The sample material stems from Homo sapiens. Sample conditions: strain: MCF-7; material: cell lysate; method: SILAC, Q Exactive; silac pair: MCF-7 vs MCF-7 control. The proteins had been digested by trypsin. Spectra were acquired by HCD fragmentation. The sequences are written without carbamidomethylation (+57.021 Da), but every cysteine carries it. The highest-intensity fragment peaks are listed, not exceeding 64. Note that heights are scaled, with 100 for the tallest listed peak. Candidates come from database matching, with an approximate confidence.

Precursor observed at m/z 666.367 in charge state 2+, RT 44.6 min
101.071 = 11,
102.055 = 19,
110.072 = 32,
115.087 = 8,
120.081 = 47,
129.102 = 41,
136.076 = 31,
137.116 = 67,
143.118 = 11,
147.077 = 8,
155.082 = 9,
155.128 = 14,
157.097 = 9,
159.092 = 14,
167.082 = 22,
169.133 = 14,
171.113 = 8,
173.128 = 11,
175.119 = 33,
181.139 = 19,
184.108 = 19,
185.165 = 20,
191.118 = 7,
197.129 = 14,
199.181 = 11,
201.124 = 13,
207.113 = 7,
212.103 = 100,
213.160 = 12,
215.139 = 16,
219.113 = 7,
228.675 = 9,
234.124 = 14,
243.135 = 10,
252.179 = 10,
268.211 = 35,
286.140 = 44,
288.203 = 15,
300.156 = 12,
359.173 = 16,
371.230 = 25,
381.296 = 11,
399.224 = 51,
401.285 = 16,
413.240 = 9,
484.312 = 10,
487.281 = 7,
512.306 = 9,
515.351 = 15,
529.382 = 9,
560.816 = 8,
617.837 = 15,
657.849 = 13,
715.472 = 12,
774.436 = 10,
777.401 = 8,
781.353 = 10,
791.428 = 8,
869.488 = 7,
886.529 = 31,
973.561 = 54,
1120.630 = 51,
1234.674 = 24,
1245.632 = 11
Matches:
1. PNFSGNWKIIR [99%]
Molecular formula: C62H94N18O15; Species: Homo sapiens; Order taken from the database: G5-N6
Peak identities: 120.081 [immonium F]; 159.092 [immonium W]; 175.119 [y1]; 184.108 [a2]; 212.103 [b2]; 288.203 [y2]; 359.173 [b3]; 401.285 [y3]; 487.281 [y8^2]; 529.382 [y4]; 560.816 [y9^2]; 617.837 [y10^2]; 657.849 [prec-NH3^2]; 715.472 [y5]; 869.488 [y7-NH3]; 886.529 [y7]; 973.561 [y8]; 1120.630 [y9]; 1234.674 [y10]